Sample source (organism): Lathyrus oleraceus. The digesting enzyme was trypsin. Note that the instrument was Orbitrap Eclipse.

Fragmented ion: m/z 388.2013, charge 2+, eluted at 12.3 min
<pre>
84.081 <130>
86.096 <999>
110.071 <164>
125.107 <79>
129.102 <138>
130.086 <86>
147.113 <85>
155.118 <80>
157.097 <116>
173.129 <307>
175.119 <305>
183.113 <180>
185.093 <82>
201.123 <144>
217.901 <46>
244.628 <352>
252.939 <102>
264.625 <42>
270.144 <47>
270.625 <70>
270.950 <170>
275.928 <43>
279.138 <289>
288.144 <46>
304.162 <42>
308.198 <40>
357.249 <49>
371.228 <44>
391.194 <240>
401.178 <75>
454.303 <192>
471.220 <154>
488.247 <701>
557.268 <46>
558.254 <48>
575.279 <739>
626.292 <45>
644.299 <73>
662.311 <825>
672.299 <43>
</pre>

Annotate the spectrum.
175.119 = y1 | 304.162 = y2 | 391.194 = y3 | 488.247 = y4 | 244.628 = y4^2 | 575.279 = y5 | 288.144 = y5^2 | 662.311 = y6 | 201.123 = b2 | 471.220 = y4-NH3 | 557.268 = y5-H2O | 558.254 = y5-NH3 | 279.138 = y5-H2O^2 | 644.299 = y6-H2O | 183.113 = b2-H2O | 270.144 = b3-H2O | 173.129 = a2 | 157.097 = internal SP-CO | 185.093 = internal SP | 86.096 = immonium L/I

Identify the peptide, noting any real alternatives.
1. LSSPSER - confident